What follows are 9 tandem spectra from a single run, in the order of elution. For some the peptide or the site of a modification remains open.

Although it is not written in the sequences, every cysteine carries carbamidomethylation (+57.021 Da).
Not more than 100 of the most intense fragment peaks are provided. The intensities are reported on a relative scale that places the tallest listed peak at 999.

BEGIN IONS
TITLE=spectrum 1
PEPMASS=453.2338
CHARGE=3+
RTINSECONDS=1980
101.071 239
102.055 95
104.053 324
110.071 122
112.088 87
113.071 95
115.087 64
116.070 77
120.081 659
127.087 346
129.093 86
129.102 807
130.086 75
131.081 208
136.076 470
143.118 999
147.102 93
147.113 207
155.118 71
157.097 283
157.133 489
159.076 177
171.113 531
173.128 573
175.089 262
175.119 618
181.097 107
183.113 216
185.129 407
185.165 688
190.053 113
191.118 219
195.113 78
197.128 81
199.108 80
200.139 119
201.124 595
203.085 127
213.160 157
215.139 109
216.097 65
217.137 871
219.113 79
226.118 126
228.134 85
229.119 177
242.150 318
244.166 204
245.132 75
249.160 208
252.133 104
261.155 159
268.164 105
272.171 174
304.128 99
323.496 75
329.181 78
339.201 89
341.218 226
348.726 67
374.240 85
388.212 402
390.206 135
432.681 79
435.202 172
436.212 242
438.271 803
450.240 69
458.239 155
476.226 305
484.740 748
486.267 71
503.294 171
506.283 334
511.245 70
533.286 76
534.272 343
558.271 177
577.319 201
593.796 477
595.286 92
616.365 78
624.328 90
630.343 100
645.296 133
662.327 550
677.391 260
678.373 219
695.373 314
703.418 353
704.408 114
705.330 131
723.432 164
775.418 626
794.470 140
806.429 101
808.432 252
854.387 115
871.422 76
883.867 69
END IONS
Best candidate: AVAFPPCRPGER selected as M+1
ID confidence: 99%
Close rivals: none found
Peak labels:
175.119 → y1
181.097 → y3 2+
458.239 → y4
871.422 → y7
436.212 → y7 2+
484.740 → y8 2+
558.271 → y9 2+
593.796 → y10 2+
171.113 → b2
242.150 → b3
486.267 → b5
450.240 → b8 2+
854.387 → y7-NH3
476.226 → y8-NH3 2+
143.118 → a2
511.245 → int PPCR
102.055 → Imm-E
112.088 → Imm-R-NH3
120.081 → Imm-F

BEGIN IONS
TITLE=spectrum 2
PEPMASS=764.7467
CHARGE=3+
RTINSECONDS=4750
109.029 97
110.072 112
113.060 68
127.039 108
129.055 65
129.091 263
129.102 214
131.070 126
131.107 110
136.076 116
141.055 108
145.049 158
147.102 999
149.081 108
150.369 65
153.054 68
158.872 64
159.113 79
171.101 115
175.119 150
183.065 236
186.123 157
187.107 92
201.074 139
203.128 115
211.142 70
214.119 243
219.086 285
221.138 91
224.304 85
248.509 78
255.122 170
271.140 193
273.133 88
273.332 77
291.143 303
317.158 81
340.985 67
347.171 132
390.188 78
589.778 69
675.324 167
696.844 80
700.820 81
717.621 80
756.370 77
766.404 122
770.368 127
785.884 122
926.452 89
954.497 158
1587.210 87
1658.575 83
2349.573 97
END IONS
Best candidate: NVGLPLKPSHLHLDHGAMAGAR selected as M+1
ID confidence: 85%
Close rivals: another sequence or form - 15%
Species: Chlamydomonas reinhardtii
Peak labels:
175.119 → y1
317.158 → y7 2+
770.368 → y8
954.497 → y18 2+
214.119 → b2
271.140 → b3
186.123 → a2
110.072 → Imm-H

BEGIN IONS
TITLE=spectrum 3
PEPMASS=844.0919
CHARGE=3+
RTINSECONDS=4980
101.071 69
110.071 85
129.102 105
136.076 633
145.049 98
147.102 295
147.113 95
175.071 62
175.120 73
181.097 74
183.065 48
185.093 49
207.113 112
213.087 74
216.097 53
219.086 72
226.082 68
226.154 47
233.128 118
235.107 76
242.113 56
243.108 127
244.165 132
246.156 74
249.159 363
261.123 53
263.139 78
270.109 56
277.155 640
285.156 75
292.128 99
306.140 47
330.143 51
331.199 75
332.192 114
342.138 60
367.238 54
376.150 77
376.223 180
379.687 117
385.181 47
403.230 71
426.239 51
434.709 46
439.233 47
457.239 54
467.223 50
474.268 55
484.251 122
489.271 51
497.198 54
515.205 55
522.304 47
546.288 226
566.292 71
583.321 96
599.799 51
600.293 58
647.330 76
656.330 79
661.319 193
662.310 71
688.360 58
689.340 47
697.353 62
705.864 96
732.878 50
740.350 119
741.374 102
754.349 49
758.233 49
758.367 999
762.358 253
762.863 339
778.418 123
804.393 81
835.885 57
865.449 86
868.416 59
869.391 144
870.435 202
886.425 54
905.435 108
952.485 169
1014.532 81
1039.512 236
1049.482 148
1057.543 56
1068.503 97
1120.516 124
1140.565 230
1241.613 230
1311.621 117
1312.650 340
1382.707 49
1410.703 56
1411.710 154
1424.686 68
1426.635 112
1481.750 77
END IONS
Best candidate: SSNQSPLRPGSSLVAYQPN[Deamidated]GGTSPK
ID confidence: 99%
Close rivals: none found
Mass error: +3.1 ppm
Species: Chlamydomonas reinhardtii
Peak labels:
147.113 → y1
244.165 → y2
331.199 → y3
489.271 → y5
546.288 → y6
661.319 → y7
758.367 → y8
379.687 → y8 2+
886.425 → y9
1049.482 → y10
1120.516 → y11
1057.543 → y21 2+
175.071 → b2
870.435 → b8
484.251 → b9 2+
599.799 → b12 2+
656.330 → b13 2+
705.864 → b14 2+
1481.750 → b15
129.102 → y1-H2O
226.154 → y2-H2O
740.350 → y8-H2O
868.416 → y9-H2O
869.391 → y9-NH3
434.709 → y9-H2O 2+
647.330 → b13-H2O 2+
697.353 → b14-NH3 2+
732.878 → b15-NH3 2+
261.123 → a3
216.097 → int GGT
242.113 → int PGS
270.109 → int PN[Deamidated]G
330.143 → int SNQ
515.205 → int PN[Deamidated]GGTS
101.071 → Imm-Q
136.076 → Imm-Y

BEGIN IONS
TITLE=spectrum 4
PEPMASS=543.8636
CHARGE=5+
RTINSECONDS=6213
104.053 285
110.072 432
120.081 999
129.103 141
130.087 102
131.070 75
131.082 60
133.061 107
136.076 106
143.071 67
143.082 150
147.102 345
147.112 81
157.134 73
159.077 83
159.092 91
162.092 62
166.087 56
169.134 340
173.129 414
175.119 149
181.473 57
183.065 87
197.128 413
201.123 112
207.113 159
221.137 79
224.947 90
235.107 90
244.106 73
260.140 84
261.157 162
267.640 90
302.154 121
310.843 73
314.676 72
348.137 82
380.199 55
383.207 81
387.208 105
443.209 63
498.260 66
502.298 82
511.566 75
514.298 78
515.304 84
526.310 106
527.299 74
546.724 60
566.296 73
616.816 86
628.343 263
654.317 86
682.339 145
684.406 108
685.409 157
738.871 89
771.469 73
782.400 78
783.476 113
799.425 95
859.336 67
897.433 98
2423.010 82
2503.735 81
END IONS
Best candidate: FSMPVTGTTDNSLMTHHAFHQLNK selected as M+1
ID confidence: 85%
Close rivals: another sequence or form - 15%
Species: Chlamydomonas reinhardtii
Peak labels:
147.112 → y1
261.157 → y2
131.082 → y2 2+
502.298 → y4
566.296 → y9 2+
616.816 → y10 2+
682.339 → y11 2+
738.871 → y12 2+
782.400 → y13 2+
235.107 → b2
129.103 → y1-H2O
130.087 → y1-NH3
348.137 → b3-H2O
207.113 → a2
104.053 → Imm-M
110.072 → Imm-H
120.081 → Imm-F

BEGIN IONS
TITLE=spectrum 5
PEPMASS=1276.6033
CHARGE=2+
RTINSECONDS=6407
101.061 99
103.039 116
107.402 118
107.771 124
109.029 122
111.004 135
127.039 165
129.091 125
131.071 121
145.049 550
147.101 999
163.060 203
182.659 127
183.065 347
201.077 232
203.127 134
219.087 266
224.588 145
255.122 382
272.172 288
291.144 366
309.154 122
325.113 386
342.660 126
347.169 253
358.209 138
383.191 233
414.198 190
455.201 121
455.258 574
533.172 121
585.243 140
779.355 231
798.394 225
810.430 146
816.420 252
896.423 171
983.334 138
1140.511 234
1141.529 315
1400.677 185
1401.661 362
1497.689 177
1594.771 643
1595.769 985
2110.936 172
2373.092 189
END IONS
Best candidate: VADGATNDAAAPPPPAMGMPTYPPNK selected as M+1
ID confidence: 55%
Close rivals: another sequence or form - 45%
Peak labels:
358.209 → y3
455.258 → y4
816.420 → y7
1400.677 → y13
1594.771 → y15
414.198 → b5
1595.769 → y15 iso1

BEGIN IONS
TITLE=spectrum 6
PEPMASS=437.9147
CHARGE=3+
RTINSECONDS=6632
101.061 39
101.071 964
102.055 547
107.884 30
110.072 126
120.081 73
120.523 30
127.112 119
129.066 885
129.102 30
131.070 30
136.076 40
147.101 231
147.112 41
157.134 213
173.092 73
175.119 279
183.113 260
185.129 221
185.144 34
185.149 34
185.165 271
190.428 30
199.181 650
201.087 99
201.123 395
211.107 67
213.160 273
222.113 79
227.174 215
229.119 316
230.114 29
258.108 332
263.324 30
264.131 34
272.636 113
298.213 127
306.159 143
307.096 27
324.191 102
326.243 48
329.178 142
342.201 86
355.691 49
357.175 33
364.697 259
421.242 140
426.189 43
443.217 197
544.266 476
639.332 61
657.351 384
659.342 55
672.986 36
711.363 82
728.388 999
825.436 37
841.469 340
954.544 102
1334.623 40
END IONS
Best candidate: GAEVLIALTHMR selected as M+1
ID confidence: 99%
Close rivals: none found
Species: Chlamydomonas reinhardtii
Peak labels:
175.119 → y1
306.159 → y2
443.217 → y3
222.113 → y3 2+
544.266 → y4
272.636 → y4 2+
657.351 → y5
329.178 → y5 2+
728.388 → y6
364.697 → y6 2+
841.469 → y7
421.242 → y7 2+
954.544 → y8
129.066 → b2
258.108 → b3
357.175 → b4
426.189 → y3-NH3
639.332 → y5-H2O
711.363 → y6-NH3
355.691 → y6-H2O 2+
101.071 → a2
230.114 → a3
157.134 → int IA-CO
173.092 → int AE-CO
185.129 → int IA
185.165 → int VL-CO
199.181 → int LI-CO
201.087 → int AE
201.123 → int EV-CO
211.107 → int EV-H2O
213.160 → int VL
227.174 → int LI
229.119 → int EV
298.213 → int LIA
324.191 → int EVL-H2O
326.243 → int VLI
342.201 → int EVL
102.055 → Imm-E
110.072 → Imm-H

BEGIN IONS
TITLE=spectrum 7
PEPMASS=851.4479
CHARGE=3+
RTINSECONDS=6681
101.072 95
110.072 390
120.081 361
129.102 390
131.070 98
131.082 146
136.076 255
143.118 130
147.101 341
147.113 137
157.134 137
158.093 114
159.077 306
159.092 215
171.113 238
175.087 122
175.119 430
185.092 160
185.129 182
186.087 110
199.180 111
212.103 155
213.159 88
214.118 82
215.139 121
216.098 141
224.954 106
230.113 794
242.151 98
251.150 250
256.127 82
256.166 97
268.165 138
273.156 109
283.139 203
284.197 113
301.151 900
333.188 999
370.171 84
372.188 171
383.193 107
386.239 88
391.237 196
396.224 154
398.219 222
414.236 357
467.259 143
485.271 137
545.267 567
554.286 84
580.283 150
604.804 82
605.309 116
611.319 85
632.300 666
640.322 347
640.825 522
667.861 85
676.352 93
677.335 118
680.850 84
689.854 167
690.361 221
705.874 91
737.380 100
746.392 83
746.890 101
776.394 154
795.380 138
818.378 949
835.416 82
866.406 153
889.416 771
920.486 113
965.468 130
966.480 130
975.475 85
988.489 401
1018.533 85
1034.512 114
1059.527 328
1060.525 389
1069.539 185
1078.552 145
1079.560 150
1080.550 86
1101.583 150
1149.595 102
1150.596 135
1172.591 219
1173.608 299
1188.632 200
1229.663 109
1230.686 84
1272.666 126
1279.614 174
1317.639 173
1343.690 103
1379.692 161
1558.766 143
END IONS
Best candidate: SAAAIASAGVGHSQAVLAVAWSPDGTR selected as M+2
ID confidence: 95%
Close rivals: none found
Species: Chlamydomonas reinhardtii
Peak labels:
175.119 → y1
333.188 → y3
545.267 → y5
632.300 → y6
818.378 → y7
889.416 → y8
988.489 → y9
1059.527 → y10
159.077 → b2
230.113 → b3
301.151 → b4
414.236 → b5
485.271 → b6
1080.550 → b13
604.804 → b14 2+
640.322 → b15 2+
689.854 → b16 2+
746.392 → b17 2+
158.093 → y1-NH3
216.098 → y4-NH3 2+
1060.525 → y22-NH3 2+
212.103 → b3-H2O
283.139 → b4-H2O
396.224 → b5-H2O
467.259 → b6-H2O
680.850 → b16-H2O 2+
131.082 → a2
273.156 → a4
386.239 → a5
143.118 → int AV-CO
157.134 → int AI-CO
171.113 → int AV
185.092 → int SP
185.129 → int AI
213.159 → int VL
214.118 → int AAA
242.151 → int AVA
256.166 → int AAI
284.197 → int AVL
101.072 → Imm-Q
110.072 → Imm-H
159.092 → Imm-W
605.309 → b14 2+ iso1
640.825 → b15 2+ iso1
690.361 → b16 2+ iso1
746.890 → b17 2+ iso1

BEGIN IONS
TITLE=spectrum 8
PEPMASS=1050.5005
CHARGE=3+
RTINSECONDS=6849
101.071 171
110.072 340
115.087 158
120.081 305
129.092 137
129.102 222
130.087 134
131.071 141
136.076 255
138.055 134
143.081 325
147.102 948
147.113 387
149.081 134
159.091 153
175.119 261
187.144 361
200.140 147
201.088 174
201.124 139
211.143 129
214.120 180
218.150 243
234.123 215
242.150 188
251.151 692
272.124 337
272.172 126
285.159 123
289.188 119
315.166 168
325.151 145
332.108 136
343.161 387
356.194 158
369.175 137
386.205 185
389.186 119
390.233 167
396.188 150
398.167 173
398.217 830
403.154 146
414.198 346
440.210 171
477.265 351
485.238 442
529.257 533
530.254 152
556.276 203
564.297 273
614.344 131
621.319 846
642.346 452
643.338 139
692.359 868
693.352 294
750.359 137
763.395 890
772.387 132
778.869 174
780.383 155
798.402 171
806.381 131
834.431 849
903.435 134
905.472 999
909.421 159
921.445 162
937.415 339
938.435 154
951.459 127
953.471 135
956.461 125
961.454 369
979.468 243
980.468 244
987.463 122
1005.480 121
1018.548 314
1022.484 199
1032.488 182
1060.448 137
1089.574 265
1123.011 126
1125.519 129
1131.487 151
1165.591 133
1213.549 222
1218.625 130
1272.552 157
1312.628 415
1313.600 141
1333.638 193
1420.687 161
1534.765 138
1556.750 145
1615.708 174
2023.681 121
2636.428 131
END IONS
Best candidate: AAEAAAASGTHFGAVGMDISDEALAAAAGSSTAAK selected as M+1
ID confidence: 99%
Close rivals: none found
Species: Chlamydomonas reinhardtii
Peak labels:
147.113 → y1
218.150 → y2
289.188 → y3
390.233 → y4
477.265 → y5
564.297 → y6
621.319 → y7
692.359 → y8
763.395 → y9
834.431 → y10
905.472 → y11
1018.548 → y12
1089.574 → y13
1218.625 → y14
1333.638 → y15
1420.687 → y16
1032.488 → y23 2+
143.081 → b2
272.124 → b3
343.161 → b4
414.198 → b5
485.238 → b6
556.276 → b7
938.435 → b11
1213.549 → b14
1312.628 → b15
1615.708 → b18
129.102 → y1-H2O
130.087 → y1-NH3
200.140 → y2-H2O
201.124 → y2-NH3
325.151 → b4-H2O
396.188 → b5-H2O
115.087 → a2
315.166 → a4
386.205 → a5
201.088 → int AE
214.120 → int AAA
332.108 → int SDE
110.072 → Imm-H
120.081 → Imm-F

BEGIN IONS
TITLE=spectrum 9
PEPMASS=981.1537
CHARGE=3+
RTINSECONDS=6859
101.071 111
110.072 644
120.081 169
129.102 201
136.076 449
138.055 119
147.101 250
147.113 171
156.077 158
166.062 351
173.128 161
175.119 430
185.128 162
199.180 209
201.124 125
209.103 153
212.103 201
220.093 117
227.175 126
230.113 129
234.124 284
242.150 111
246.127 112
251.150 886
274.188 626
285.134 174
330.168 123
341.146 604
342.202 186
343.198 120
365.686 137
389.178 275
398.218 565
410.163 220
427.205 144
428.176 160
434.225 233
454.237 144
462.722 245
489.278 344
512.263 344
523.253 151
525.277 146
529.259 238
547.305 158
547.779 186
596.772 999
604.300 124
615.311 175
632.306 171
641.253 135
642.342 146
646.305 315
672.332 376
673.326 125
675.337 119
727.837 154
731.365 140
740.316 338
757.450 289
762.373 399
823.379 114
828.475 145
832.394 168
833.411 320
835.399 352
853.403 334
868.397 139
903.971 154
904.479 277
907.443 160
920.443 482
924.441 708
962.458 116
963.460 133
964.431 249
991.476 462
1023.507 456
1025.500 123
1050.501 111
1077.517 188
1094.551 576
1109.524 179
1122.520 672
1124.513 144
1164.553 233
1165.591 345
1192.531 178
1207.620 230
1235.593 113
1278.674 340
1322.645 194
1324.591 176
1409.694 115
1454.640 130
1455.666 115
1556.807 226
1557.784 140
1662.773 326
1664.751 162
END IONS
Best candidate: TAHSDEVLAVAIAPDQSIMASASADNSIR selected as M+1
ID confidence: 99%
Close rivals: none found
Peak labels:
175.119 → y1
489.278 → y4
604.300 → y5
675.337 → y6
762.373 → y7
833.411 → y8
920.443 → y9
991.476 → y10
1122.520 → y11
1235.593 → y12
1322.645 → y13
1662.773 → y16
641.253 → b6
740.316 → b7
853.403 → b8
427.205 → b8 2+
924.441 → b9
462.722 → b9 2+
1023.507 → b10
512.263 → b10 2+
1094.551 → b11
547.779 → b11 2+
1207.620 → b12
1278.674 → b13
823.379 → y16-NH3 2+
835.399 → b8-H2O
212.103 → int ASA-H2O
230.113 → int ASA
242.150 → int AVA
341.146 → int PDQ
342.202 → int EVL
428.176 → int PDQS
101.071 → Imm-Q
110.072 → Imm-H

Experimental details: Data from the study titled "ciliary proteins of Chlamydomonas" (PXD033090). Source species: Chlamydomonas reinhardtii. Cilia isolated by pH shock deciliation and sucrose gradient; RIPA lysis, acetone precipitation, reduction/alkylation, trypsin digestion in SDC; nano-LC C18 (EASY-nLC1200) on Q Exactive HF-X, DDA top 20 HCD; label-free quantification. Experimental condition: strain: 21gr (CC-1690, mt+); genotype: wild type; material: cilia. The digesting enzyme was trypsin. Tandem mass spectra were obtained by HCD.